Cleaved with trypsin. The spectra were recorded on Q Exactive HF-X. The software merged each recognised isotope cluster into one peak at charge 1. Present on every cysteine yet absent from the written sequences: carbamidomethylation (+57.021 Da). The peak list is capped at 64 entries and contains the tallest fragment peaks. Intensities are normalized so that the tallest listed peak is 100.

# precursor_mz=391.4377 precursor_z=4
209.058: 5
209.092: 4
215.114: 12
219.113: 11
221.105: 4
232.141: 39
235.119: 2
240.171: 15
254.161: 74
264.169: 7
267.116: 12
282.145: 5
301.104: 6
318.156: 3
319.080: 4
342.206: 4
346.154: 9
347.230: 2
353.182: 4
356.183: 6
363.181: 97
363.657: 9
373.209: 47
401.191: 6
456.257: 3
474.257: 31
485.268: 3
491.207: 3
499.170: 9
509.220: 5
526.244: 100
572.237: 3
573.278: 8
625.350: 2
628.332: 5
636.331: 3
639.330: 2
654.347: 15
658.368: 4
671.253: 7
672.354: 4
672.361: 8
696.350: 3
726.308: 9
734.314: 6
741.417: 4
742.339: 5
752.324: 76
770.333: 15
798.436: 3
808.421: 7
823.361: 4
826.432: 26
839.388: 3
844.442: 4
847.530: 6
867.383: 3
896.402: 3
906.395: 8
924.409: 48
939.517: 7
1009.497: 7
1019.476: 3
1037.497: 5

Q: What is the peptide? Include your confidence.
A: RPHT(+79.97)PTPGIYMGR
Conf.: high
Alternatives: none

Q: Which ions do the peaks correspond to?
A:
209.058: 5 [?]
209.092: 4 [?]
215.114: 12 [y2-NH3]
219.113: 11 [?]
221.105: 4 [?]
232.141: 39 [y2]
235.119: 2 [int PH]
240.171: 15 [?]
254.161: 74 [b2]
264.169: 7 [?]
267.116: 12 [?]
282.145: 5 [?]
301.104: 6 [?]
318.156: 3 [?]
319.080: 4 [int HT(+79.97)]
342.206: 4 [?]
346.154: 9 [y3-NH3]
347.230: 2 [?]
353.182: 4 [int PTPG]
356.183: 6 [?]
363.181: 97 [y3]
363.657: 9 [?]
373.209: 47 [b3-H2O]
401.191: 6 [?]
456.257: 3 [?]
474.257: 31 [b4-H3PO4]
485.268: 3 [?]
491.207: 3 [?]
499.170: 9 [?]
509.220: 5 [y4-NH3]
526.244: 100 [y4]
572.237: 3 [b4]
573.278: 8 [?]
625.350: 2 [?]
628.332: 5 [?]
636.331: 3 [?]
639.330: 2 [y5]
654.347: 15 [?]
658.368: 4 [?]
671.253: 7 [?]
672.354: 4 [?]
672.361: 8 [b6-H3PO4]
696.350: 3 [y6]
726.308: 9 [?]
734.314: 6 [?]
741.417: 4 [?]
742.339: 5 [a6]
752.324: 76 [b6-H2O]
770.333: 15 [b6]
798.436: 3 [?]
808.421: 7 [?]
823.361: 4 [?]
826.432: 26 [b8-H3PO4]
839.388: 3 [a7]
844.442: 4 [?]
847.530: 6 [?]
867.383: 3 [b7]
896.402: 3 [?]
906.395: 8 [b8-H2O]
924.409: 48 [b8]
939.517: 7 [b9-H3PO4]
1009.497: 7 [a9]
1019.476: 3 [b9-H2O]
1037.497: 5 [b9]

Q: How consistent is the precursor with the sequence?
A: From the calculated m/z, 391.4379, an error of -0.5 ppm follows.

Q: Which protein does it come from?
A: Transformer-2 protein homolog beta (TRA2B, P62995), residues 198 to 210.

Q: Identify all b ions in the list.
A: b2, b4, b6, b7, b8 and b9.